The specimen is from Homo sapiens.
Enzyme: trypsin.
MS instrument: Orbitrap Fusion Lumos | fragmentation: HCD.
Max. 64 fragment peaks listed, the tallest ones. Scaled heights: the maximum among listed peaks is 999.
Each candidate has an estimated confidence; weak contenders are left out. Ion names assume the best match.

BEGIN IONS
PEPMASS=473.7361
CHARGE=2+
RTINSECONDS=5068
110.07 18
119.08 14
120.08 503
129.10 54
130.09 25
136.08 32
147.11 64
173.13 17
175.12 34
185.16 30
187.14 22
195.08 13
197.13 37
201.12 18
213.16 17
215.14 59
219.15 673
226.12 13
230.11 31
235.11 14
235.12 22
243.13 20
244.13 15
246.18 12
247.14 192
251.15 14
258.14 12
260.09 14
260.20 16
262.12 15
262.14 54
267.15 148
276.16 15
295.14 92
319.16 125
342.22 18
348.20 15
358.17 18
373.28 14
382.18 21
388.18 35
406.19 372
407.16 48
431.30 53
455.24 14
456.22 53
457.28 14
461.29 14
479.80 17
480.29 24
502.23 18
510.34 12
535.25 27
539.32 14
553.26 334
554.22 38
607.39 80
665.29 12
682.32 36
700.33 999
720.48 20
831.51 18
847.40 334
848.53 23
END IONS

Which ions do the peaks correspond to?
147.11 y1 +K, 262.14 y2 +D, 319.16 y3 +G, 406.19 y4 +S, 553.26 y5 +F, 700.33 y6 +F, 847.40 y7 +F, 247.14 b2 +VF, 129.10 y1-H2O, 130.09 y1-NH3, 244.13 y2-H2O, 388.18 y4-H2O, 535.25 y5-H2O, 682.32 y6-H2O, 219.15 a2, 235.11 int. FS, 260.09 int. SGD, 267.15 int. FF-CO, 295.14 int. FF, 382.18 int. FFS, 407.16 int. FSGD, 120.08 immonium F

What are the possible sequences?
VFFFSGDK, confident, 99%

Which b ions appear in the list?
b2.

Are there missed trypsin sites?
No.